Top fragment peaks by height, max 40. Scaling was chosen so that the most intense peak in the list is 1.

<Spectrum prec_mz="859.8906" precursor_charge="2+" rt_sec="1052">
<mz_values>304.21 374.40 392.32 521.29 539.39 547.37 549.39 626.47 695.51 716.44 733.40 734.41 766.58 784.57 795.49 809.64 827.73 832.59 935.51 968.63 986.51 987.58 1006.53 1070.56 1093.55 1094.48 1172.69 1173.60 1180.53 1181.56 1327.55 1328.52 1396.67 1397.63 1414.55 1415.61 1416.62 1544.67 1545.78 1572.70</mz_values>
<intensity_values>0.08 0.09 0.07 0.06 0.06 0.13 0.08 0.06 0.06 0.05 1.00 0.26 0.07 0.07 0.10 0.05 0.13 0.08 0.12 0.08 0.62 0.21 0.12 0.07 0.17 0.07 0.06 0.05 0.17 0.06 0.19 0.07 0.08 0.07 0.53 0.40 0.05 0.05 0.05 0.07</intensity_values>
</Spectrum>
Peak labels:
y2 +ER: 304.21
y4 +NE: 547.37
y6 +GE: 733.40
y8 +SD: 935.51
y9 +A: 1006.53
y10 +S: 1093.55
y11 +S: 1180.53
y12 +F: 1327.55
b1 +[+304.2054]-S: 392.32
b2 +F: 539.39
b3 +S: 626.47
b5 +SA: 784.57
b7 +SD: 986.51
b9 +GE: 1172.69
b12 +NEE: 1544.67
y6-NH3: 716.44
b2-H2O: 521.29
b4-H2O: 695.51
b5-H2O: 766.58
b7-H2O: 968.63
y6 iso1: 734.41
b7 iso1: 987.58
y10 iso1: 1094.48
b9 iso1: 1173.60
y11 iso1: 1181.56
y12 iso1: 1328.52
b12 iso1: 1545.78
Leading candidate: [+304.2054]-SFSSASDGENEER, probability 99%
Elemental formula: C62[13C]7H107N20[15N]O30
Calculated monoisotopic mass: 1717.7698 Da
Backbone bonds with an ion: 9 of 12
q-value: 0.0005
Protein: RNA polymerase II subunit A C-terminal domain phosphatase (Ctdp1, A0A0G2K0J7)
Residues: 529-541

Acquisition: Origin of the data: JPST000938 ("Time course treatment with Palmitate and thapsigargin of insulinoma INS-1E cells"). The biological source of the sample is Rattus rattus. Digestion protease: trypsin. The fragmentation method was CID, and the measurements were made on LTQ Orbitrap Velos. MS2 resolution: low (0.5 m/z tolerance).